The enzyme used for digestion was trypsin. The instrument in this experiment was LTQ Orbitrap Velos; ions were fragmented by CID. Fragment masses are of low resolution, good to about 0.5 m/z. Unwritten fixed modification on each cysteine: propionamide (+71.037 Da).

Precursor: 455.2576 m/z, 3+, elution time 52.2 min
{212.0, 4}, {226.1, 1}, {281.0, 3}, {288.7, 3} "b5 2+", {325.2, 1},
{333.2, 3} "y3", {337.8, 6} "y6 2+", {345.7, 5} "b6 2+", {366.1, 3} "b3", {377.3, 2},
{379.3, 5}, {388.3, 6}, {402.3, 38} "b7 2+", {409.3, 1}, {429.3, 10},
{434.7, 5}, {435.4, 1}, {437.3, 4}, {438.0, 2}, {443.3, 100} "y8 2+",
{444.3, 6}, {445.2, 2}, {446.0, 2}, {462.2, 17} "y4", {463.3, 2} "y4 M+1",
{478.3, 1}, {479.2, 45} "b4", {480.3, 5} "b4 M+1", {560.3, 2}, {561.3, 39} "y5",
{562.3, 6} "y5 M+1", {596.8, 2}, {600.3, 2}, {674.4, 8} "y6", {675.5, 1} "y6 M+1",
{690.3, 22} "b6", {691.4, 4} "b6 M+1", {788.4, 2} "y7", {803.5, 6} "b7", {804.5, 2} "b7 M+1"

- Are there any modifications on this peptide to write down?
  No, none to report.

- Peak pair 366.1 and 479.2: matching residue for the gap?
  gap=113.1; residue=leucine or isoleucine (L/I); residue mass=113.1

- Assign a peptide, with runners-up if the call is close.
  HDLIPNLVESVK
How sure: very high
Other candidates: n/a

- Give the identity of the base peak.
  m/z 443.3 is identified as y8 2+, representing the last 8 residues (PNLVESVK), charge 2+.

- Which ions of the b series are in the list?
  b3, b4, b5, b6 and b7.